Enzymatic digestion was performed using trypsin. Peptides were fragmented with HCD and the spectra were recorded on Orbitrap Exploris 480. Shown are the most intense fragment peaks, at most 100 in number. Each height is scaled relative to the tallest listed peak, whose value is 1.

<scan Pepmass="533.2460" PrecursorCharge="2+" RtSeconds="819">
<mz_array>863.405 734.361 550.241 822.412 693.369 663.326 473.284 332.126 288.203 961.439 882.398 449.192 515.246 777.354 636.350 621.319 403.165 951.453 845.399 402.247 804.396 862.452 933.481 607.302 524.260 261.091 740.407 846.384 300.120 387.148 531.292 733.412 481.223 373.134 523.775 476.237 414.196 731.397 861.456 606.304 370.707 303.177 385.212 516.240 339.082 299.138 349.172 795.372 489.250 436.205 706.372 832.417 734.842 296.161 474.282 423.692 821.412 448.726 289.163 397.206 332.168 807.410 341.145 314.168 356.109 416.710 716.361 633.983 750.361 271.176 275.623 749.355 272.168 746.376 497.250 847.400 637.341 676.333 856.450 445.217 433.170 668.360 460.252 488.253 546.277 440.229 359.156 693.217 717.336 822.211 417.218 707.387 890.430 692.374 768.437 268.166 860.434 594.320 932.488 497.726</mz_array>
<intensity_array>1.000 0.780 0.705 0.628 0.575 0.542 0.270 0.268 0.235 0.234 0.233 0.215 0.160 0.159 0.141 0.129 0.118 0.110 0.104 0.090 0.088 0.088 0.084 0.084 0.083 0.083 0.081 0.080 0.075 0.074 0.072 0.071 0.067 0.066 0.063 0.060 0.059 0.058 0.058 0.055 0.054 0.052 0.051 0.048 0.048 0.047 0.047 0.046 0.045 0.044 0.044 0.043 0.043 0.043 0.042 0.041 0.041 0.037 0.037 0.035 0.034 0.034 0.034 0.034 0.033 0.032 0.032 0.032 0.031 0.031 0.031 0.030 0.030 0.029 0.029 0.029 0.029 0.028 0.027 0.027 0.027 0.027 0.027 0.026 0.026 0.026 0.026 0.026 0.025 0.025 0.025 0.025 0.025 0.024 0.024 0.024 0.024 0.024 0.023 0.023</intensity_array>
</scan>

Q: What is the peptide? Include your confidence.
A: AMEALTC(cam)NR 0.99

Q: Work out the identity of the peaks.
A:
289.163 → y_2
449.192 → y_3
550.241 → y_4
275.623 → y_4^2
663.326 → y_5
332.168 → y_5^2
734.361 → y_6
863.405 → y_7
497.726 → y_8^2
332.126 → b_3
403.165 → b_4
716.361 → y_6-H2O
717.336 → y_6-NH3
845.399 → y_7-H2O
846.384 → y_7-NH3
423.692 → y_7-NH3^2
261.091 → internal ME
Probable co-eluting peptide: NEEGYANLR (2+, m/z 533.25): y_2 288.203, b_3 373.134, y_3 402.247, y_4 473.284, y_5 636.350, y_6 693.369, y_7 822.412, y_8 951.453